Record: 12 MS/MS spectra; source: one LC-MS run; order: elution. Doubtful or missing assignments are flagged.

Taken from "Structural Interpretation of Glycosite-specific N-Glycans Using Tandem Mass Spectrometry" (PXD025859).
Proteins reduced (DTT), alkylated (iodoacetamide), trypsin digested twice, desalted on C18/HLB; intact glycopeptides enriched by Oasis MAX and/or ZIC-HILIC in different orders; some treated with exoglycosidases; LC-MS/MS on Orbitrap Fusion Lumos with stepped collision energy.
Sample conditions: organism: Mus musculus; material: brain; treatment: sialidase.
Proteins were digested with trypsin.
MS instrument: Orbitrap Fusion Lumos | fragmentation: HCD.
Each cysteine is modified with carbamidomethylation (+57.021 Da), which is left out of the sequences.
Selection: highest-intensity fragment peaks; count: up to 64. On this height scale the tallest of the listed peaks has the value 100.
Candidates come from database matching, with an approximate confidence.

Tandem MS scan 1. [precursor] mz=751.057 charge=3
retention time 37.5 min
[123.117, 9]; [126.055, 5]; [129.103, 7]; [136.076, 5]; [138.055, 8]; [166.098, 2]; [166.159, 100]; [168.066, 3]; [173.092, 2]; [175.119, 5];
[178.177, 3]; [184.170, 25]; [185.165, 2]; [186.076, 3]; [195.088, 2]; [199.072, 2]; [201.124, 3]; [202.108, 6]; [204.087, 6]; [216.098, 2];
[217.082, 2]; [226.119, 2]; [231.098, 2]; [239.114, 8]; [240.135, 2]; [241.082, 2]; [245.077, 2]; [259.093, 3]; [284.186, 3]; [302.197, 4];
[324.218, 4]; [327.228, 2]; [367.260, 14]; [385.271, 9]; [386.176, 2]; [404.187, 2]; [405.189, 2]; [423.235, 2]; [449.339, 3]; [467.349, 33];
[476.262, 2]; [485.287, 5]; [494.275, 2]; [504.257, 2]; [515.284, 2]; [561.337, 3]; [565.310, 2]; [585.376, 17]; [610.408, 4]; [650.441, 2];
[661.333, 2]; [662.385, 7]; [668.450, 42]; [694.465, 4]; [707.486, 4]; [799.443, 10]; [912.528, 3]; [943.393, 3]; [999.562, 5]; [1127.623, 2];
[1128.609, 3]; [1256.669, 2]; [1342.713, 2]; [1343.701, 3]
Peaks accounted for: y7 (799.443); b2 (239.114); y6 (662.385); y9 (999.562); y1 (175.119); y12 (1343.701); y5 (561.337); y8 (912.528); b6 (565.310); b5-H2O (476.262); y10 (1127.623); b4 (423.235); b5 (494.275); y11 (1256.669)
Best match: HTALAANTQSQ[Deamidated]QSIHTTTLAR [about even, 40%] / HTALAANTQSQQ[Deamidated]SIHTTTLAR [less likely, 30%] / HTALAANTQ[Deamidated]SQQSIHTTTLAR [less likely, 10%]

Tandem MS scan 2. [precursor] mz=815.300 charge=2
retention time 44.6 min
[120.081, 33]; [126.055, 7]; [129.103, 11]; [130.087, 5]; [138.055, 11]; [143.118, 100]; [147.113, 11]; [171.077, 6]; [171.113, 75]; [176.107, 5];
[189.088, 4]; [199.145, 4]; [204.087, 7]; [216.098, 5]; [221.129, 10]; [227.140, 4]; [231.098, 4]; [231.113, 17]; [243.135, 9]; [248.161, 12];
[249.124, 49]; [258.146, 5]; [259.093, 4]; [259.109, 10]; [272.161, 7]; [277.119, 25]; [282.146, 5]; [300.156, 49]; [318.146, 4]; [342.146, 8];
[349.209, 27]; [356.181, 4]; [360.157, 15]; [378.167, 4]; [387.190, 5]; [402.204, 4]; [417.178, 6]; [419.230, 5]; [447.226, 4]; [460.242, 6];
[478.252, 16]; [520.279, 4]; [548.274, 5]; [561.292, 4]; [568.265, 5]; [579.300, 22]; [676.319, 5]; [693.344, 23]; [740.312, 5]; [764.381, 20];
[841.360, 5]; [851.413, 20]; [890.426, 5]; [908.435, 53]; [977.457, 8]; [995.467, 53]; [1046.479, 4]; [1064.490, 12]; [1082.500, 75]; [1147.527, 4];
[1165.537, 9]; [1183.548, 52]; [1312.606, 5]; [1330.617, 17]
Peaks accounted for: a2 (249.124); immonium F (120.081); b2 (277.119); y1 (147.113); y1-H2O (129.103); b2-H2O (259.109); y7 (841.360); y1-NH3 (130.087); y4 (568.265); y6 (740.312); y3-H2O (387.190); y2-H2O (258.146); a3 (378.167)
Best match: FEESS[Phospho]ETGDYEEK [about even, 45%] / FEES[Phospho]SETGDYEEK [about even, 40%]

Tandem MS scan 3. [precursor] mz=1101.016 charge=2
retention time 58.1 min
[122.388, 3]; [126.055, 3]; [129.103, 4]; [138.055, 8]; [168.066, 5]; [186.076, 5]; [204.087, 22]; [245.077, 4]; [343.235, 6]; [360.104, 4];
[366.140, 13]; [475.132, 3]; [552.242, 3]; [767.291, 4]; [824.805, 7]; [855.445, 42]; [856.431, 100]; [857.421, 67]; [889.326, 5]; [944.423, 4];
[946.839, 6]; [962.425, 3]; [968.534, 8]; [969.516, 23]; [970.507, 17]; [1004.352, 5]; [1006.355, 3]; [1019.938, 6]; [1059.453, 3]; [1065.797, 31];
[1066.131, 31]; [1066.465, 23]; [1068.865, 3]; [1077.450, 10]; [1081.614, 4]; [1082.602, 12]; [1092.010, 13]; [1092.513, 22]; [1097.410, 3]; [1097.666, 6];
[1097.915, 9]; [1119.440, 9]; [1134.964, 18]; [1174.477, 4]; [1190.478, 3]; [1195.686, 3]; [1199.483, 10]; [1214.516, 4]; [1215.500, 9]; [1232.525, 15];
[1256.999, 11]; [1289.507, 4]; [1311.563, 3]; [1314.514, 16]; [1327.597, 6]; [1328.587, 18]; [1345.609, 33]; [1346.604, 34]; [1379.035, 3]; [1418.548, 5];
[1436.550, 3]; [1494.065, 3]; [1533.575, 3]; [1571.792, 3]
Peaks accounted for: y7 (856.431); b12 M+1 (1346.604); b12 (1345.609); y8 (969.516); prec-NH3 2+ (1092.513); b12-NH3 (1328.587); b11 (1232.525); prec-H2O 2+ (1092.010); y9 (1082.602); b11-NH3 (1215.500); b10 (1119.440); b12-H2O (1327.597); b11-H2O (1214.516); y10 (1195.686); b9 (1006.355); y13 (1571.792)
Best match: NTNDANSCQ[Deamidated]IIIPQNQVNR[Deamidated] [less likely, 20%] / NTNDANSCQ[Deamidated]IIIPQNQ[Deamidated]VNR [less likely, 10%] / NTNDANSCQ[Deamidated]IIIPQ[Deamidated]NQVNR [less likely, 10%] / NTNDANSCQ[Deamidated]IIIPQN[Deamidated]QVNR [less likely, 5%]

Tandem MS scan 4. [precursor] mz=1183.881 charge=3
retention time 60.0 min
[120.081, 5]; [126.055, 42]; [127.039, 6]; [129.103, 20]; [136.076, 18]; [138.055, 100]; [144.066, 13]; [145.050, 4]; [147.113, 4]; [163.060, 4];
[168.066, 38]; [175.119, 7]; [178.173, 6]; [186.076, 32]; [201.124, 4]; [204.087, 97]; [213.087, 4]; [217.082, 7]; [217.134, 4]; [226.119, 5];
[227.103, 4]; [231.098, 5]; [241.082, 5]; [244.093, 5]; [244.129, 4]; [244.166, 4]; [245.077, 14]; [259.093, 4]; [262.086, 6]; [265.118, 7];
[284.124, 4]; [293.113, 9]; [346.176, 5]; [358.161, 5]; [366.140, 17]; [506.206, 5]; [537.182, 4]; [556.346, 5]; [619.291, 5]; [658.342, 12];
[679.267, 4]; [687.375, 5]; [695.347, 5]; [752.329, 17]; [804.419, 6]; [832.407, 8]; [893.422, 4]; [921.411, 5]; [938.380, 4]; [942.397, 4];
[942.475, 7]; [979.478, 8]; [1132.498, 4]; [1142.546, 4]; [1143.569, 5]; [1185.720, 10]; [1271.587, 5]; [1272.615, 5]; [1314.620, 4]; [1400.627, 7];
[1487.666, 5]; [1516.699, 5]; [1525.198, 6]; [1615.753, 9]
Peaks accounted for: immonium Y (136.076); y1 (175.119)
Best match: MSGCLPSNPWVTDDDAYWAMNAPSAAVPTRLR [less likely, 30%]

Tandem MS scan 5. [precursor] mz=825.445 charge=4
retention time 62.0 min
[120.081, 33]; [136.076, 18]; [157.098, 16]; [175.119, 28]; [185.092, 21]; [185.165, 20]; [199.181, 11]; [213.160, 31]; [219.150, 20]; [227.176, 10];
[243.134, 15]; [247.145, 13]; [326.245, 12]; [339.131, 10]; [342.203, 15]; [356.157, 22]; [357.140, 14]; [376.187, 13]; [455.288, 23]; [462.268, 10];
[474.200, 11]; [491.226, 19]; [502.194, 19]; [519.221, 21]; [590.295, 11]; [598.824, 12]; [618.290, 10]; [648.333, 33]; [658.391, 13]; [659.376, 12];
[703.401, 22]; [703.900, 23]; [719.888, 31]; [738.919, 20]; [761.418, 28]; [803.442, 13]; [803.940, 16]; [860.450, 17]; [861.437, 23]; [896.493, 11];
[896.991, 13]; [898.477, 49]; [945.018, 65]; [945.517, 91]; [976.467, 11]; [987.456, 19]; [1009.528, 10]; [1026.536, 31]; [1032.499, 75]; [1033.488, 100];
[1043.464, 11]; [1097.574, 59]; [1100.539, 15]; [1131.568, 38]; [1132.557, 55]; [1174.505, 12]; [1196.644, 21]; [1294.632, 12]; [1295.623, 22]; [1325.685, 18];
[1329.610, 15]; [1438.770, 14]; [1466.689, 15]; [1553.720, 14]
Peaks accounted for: y18 2+ M+1 (945.517); y18 2+ (945.018); y1 (175.119); y13 2+ M+1 (703.900); y13 2+ (703.401); y14 2+ (738.919); y15 2+ M+1 (803.940); y17 2+ M+1 (896.991); y15 2+ (803.442); a2 (199.181); y17 2+ (896.493); b2 (227.176)
Best match: ILAAQAQLSAQGGAQ[Deamidated]PSVEAPAPPRPTATQLTR isolated at M+1 [less likely, 20%] / ILAAQ[Deamidated]AQLSAQGGAQ[Deamidated]PSVEAPAPPRPTATQLTR [less likely, 15%] / ILAAQAQLSAQ[Deamidated]GGAQ[Deamidated]PSVEAPAPPRPTATQLTR [less likely, 15%] / ILAAQAQ[Deamidated]LSAQGGAQ[Deamidated]PSVEAPAPPRPTATQLTR [less likely, 15%]

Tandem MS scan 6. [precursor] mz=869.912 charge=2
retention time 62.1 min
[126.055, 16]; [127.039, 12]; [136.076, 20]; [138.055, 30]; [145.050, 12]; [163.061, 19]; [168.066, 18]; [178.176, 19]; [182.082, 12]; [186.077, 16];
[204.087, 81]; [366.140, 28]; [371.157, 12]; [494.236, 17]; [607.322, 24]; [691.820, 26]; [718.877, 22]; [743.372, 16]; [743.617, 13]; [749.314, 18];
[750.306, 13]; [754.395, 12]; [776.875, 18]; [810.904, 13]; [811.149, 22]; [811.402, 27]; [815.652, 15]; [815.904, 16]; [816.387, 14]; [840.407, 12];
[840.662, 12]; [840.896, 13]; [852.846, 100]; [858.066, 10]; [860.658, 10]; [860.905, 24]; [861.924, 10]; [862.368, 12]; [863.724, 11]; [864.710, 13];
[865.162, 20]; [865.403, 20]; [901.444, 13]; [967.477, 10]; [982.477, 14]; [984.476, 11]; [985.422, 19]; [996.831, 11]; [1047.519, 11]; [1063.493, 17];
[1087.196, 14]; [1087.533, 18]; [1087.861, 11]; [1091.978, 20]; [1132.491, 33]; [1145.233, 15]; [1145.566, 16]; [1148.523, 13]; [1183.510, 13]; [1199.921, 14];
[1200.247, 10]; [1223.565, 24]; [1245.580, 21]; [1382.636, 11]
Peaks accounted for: y10 (1132.491); y12 2+ (691.820); prec-H2O 2+ (860.905); b6 (607.322); y11 (1245.580); y9 (985.422); y14 2+ (776.875); b5 (494.236); b7 (754.395); y12 (1382.636)
Best match: ADAVHLFSGSQ[Deamidated]FESSR [more likely than not, 70%]

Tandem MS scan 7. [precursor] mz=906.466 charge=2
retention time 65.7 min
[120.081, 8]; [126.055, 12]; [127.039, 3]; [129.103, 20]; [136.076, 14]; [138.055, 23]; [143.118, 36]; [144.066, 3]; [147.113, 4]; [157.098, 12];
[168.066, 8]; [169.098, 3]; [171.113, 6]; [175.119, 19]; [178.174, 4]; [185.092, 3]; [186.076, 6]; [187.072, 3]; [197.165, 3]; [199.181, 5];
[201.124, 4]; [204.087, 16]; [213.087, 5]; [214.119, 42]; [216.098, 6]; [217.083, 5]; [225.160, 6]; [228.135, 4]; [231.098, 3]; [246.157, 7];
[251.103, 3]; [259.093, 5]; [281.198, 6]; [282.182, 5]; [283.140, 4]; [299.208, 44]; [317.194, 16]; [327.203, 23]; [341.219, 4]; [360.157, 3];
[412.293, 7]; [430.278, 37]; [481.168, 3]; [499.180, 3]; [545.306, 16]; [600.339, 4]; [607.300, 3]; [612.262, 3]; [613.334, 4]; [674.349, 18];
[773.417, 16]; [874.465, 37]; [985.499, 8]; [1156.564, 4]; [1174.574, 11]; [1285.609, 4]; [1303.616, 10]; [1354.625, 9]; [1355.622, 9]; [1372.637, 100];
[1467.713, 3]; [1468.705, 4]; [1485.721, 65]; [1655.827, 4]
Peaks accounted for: y13 (1372.637); y14 (1485.721); a4 (299.208); b3 (214.119); y8 (874.465); y4 (430.278); internal-GI-CO (143.118); b4 (327.203); a2 (129.103); y1 (175.119); y6 (674.349); y7 (773.417); y3 (317.194); y5 (545.306); b2 (157.098); y11 (1174.574); y12 (1303.616); y13-NH3 (1355.622); y13-H2O (1354.625); y9-H2O (985.499); y2 (246.157); internal-GI (171.113); internal-ET-H2O (213.087); y16 (1655.827); y12-H2O (1285.609); y11-H2O (1156.564); internal-TV (201.124); y14-NH3 (1468.705); y14-H2O (1467.713); internal-EG (187.072); internal-ET (231.098)
Best match: GVGIIS[Dehydrated]EGNETVEDIAAR [highly likely, 90%]
Intensity explained: 75%

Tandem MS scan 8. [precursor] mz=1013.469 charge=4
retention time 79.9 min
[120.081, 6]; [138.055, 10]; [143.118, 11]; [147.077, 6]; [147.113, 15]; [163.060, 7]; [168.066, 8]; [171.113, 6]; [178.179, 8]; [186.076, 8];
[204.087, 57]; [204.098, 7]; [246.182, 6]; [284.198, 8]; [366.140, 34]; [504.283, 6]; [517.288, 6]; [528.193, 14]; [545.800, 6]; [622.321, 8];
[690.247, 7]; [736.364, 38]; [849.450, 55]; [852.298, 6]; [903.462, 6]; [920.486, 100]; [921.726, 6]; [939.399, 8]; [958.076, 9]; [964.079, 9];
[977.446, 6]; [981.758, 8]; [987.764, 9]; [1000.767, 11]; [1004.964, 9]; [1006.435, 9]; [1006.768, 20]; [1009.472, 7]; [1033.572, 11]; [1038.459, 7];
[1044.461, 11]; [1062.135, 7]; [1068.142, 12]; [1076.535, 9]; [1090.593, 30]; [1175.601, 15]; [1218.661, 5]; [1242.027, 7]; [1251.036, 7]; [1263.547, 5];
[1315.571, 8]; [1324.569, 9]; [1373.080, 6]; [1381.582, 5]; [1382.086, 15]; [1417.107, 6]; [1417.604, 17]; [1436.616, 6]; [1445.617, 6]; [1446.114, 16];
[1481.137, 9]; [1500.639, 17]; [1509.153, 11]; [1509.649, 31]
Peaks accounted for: y8 (920.486); y7 (849.450); y6 (736.364); b29 2+ (1509.649); y10 (1090.593); b26 2+ M+1 (1417.604); b29-H2O 2+ (1500.639); b27 2+ M+1 (1446.114); b11 (1175.601); b25 2+ M+1 (1382.086); y1 (147.113); a2 (143.118); y9 (1033.572); b28 2+ (1481.137); b10 (1076.535); y5 (622.321); b3 (284.198); b23-NH3 2+ (1242.027); b5 (504.283); y10 2+ (545.800); y2 (246.182); y8-NH3 (903.462); b2 (171.113); immonium F (120.081); y9 2+ (517.288); b26 2+ (1417.107); b25-NH3 2+ (1373.080); b27-H2O 2+ (1436.616); b27 2+ (1445.617); b25 2+ (1381.582); y12 (1218.661)
Best match: GILGYTEDQVVSCDFN[Deamidated]SNSHSSTFDAGAGIALNDNFVK [about even, 40%] / GILGYTEDQVVSCDFNSN[Deamidated]SHSSTFDAGAGIALNDNFVK [about even, 40%]

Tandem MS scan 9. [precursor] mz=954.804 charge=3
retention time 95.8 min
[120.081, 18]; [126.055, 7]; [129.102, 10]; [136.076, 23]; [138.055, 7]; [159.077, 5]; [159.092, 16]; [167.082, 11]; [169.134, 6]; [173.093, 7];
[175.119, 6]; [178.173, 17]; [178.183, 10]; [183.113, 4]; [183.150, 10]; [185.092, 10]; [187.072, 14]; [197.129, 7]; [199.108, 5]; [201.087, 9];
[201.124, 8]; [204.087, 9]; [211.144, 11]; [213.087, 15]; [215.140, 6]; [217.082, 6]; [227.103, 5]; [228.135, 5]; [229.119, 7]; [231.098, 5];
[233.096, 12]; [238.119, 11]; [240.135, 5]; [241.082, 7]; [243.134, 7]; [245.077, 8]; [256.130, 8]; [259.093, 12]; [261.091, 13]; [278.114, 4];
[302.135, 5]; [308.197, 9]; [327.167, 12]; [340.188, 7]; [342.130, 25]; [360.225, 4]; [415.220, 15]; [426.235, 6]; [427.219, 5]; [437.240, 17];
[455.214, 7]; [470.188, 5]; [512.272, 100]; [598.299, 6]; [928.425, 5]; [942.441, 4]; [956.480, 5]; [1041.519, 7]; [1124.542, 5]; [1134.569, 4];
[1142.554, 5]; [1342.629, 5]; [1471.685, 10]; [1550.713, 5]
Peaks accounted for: y5 (512.272); internal-PDE (342.130); internal-EIPP (437.240); y4 (415.220); y2-H2O (187.072); internal-PSAA (327.167); internal-PSA-H2O (238.119); b14 (1471.685); internal-IPP (308.197); internal-PSA (256.130); b10 (1041.519); internal-PDEI (455.214); internal-EIP (340.188); internal-PSAAV (426.235); b13 (1342.629); b15-H2O (1550.713); b11-H2O (1124.542); b11 (1142.554); internal-GLG (228.135); internal-TAE (302.135); b9 (942.441)
Best match: LGLGIDEDEVTAEEPSAAVPDEIPPLEG [highly likely, 90%]
Intensity explained: 44%

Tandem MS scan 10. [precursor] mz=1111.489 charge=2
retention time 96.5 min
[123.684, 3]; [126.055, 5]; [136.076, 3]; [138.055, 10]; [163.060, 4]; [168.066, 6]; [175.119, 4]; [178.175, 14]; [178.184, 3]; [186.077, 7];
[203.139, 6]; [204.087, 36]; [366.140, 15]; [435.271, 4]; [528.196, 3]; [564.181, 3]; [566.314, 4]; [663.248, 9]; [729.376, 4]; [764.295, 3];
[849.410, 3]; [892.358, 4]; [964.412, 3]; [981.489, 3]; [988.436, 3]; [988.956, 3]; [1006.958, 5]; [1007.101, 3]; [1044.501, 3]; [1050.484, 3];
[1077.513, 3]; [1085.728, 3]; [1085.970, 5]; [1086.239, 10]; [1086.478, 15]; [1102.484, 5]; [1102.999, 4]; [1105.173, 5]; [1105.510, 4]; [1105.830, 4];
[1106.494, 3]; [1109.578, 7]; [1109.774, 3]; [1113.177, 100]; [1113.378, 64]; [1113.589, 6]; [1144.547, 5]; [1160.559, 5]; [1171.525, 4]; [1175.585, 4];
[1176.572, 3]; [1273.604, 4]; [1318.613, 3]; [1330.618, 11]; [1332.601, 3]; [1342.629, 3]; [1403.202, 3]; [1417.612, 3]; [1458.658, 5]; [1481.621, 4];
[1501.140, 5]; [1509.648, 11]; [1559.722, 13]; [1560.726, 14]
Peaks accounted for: y13 M+1 (1560.726); y13 (1559.722); y11 (1330.618); b6 (663.248); y9 (1144.547); y12 (1458.658); prec-H2O 2+ (1102.484); b8 (892.358); y3 (435.271); y10 (1273.604); y1 (175.119); y5 (729.376); y4 (566.314); immonium Y (136.076); b5 (564.181); b7 (764.295)
Best match: DMGEMVTQGQ[Deamidated]TDAQYMFLR [highly likely, 90%] / DMGEMVTQGQTDAQ[Deamidated]YMFLR [less likely, 5%]
Intensity explained: 18%

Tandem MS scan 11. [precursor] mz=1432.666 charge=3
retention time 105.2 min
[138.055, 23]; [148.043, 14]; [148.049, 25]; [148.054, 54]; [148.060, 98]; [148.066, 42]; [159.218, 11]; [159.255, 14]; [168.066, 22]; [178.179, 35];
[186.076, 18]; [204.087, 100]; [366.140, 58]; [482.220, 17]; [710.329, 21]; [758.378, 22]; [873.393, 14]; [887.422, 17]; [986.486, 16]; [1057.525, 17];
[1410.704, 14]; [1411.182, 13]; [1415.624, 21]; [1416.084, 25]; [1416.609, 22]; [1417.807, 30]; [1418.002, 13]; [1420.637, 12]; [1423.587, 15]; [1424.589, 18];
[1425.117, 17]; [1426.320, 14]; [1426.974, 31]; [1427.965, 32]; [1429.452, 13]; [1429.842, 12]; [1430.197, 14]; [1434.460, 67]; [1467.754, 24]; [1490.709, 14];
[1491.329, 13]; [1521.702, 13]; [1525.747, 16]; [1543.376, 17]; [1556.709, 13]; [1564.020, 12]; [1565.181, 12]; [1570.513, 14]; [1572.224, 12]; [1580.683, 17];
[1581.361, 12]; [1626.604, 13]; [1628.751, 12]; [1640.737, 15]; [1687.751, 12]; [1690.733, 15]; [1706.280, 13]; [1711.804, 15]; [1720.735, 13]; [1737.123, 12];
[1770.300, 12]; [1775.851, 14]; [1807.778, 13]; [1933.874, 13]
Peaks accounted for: y14 (1467.754); y7 (758.378); y10 (1057.525); y8 (887.422); y9 (986.486); prec-H2O 3+ (1426.320)
Best match: EMQENDASMQNVVFDYLHATAFQGTPLAQ[Deamidated]AVEGPSENVR isolated at M+1 [about even, 40%]

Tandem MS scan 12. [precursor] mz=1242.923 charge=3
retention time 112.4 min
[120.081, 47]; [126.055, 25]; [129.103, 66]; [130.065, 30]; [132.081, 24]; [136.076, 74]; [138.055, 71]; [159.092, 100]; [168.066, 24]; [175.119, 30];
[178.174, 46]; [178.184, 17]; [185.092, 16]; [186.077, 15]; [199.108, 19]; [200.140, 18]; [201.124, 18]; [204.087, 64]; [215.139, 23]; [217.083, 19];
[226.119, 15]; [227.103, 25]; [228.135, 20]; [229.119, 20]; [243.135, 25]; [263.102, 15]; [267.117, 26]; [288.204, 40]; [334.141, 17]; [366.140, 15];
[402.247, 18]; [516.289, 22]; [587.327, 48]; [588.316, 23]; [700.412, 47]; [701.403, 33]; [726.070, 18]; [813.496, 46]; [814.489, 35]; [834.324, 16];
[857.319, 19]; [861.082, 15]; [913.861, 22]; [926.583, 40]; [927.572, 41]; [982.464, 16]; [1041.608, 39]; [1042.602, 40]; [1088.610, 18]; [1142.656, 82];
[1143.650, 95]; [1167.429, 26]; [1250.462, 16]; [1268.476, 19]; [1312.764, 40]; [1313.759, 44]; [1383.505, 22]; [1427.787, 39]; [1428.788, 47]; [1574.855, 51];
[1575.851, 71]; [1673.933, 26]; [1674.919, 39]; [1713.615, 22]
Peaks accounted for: y10 (1143.650); immonium Y (136.076); y14 (1575.851); y13 (1428.788); immonium F (120.081); y12 (1313.759); y8 (927.572); y9 (1042.602); y2 (288.204); y15 (1674.919); y7 (814.489); y6 (701.403); y1 (175.119); b2 (243.135); y5 (588.316); a2 (215.139); internal-FDA (334.141)
Best match: EIYCHMTCATDTNNIQ[Deamidated]VVFDAVTDIIIANN[Deamidated]LR [less likely, 10%] / EIYCHMTCATDTNNIQ[Deamidated]VVFDAVTDIIIAN[Deamidated]NLR [less likely, 10%] / EIYCHMTCATDTN[Deamidated]NIQVVFDAVTDIIIANN[Deamidated]LR [less likely, 10%] / EIYCHMTCATDTN[Deamidated]NIQVVFDAVTDIIIAN[Deamidated]NLR [less likely, 10%]